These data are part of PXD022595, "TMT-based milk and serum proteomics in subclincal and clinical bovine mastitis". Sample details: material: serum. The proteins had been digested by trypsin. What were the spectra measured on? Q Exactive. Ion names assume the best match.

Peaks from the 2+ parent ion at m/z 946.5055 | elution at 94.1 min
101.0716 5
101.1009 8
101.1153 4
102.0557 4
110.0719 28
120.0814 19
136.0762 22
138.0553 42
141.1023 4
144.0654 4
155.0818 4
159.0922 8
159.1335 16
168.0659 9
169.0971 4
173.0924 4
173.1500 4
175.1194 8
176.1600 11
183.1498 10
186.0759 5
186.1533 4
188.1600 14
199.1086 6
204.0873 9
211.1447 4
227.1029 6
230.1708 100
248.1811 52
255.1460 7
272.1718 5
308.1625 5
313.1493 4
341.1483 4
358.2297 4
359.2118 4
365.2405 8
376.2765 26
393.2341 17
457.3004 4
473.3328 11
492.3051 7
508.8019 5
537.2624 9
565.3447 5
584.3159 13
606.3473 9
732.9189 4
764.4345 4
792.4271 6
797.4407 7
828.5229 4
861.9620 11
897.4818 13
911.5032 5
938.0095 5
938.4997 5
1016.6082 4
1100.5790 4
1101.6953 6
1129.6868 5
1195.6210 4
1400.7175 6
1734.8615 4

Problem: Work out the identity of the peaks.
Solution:
175.1194	y1
272.1718	y2
584.3159	y6
1100.5790	y10
1400.7175	y12
393.2341	b1
492.3051	b2
606.3473	b3
792.4271	b4
1195.6210	b7
255.1460	y2-NH3
365.2405	a1
764.4345	a4
313.1493	PGSA internal
101.0716	Imm-Q
120.0814	Imm-F
136.0762	Imm-Y
159.0922	Imm-W
230.1708	intact tag

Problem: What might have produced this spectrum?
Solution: [TMT6plex]-YVNWFQQIPGSAPR (0.99)

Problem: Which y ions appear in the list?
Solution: y1, y2, y6, y10 and y12.

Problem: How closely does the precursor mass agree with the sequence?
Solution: Theoretical m/z = 946.5045, thus error = +1.1 ppm.

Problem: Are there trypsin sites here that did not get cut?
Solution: No.